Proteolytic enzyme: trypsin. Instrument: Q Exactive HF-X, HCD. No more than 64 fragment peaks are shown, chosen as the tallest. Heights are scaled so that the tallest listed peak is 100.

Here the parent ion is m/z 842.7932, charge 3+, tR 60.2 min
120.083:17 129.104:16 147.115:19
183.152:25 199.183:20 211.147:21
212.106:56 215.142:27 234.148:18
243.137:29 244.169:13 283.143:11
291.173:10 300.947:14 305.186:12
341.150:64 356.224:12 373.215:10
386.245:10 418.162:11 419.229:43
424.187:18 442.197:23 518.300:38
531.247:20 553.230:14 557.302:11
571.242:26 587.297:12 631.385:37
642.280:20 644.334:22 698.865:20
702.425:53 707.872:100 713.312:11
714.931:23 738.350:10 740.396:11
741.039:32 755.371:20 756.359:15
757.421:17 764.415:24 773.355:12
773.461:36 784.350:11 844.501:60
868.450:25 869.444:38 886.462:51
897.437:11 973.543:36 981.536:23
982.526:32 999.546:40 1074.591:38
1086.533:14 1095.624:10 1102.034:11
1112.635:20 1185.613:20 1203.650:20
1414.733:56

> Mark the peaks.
{"129.104": "y(1)-18", "147.115": "y(1)", "183.152": "internal IP-28", "211.147": "internal IP", "212.106": "internal PN", "215.142": "a(2)", "234.148": "y(2)", "243.137": "b(2)", "305.186": "y(3)", "341.150": "internal PNE", "356.224": "b(3)", "418.162": "internal SNTD", "419.229": "y(4)", "442.197": "internal PNET", "518.300": "y(5)", "557.302": "b(5)", "571.242": "internal PNETE", "631.385": "y(6)", "642.280": "internal PNETEA", "698.865": "y(14)-18^2", "702.425": "y(7)", "707.872": "y(14)^2", "755.371": "b(7)-18", "764.415": "y(15)^2", "773.461": "y(8)", "844.501": "y(9)", "868.450": "b(8)-18", "869.444": "b(8)-17", "886.462": "b(8)", "973.543": "y(10)", "981.536": "b(9)-18", "982.526": "b(9)-17", "999.546": "b(9)", "1074.591": "y(11)", "1112.635": "b(10)", "1414.733": "y(14)"}

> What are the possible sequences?
* ELISNTDLIIPNETEAAALVNASK: 99%

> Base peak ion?
m/z 707.872 is identified as y(14)^2, representing the last 14 residues (PNETEAAALVNASK), charge 2+.

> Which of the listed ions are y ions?
y1, y2, y3, y4, y5, y6, y7, y8, y9, y10, y11, y14 and y15.

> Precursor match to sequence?
Taking 842.7814 as the calculated m/z, the error equals +14.0 ppm.

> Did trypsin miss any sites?
None were missed.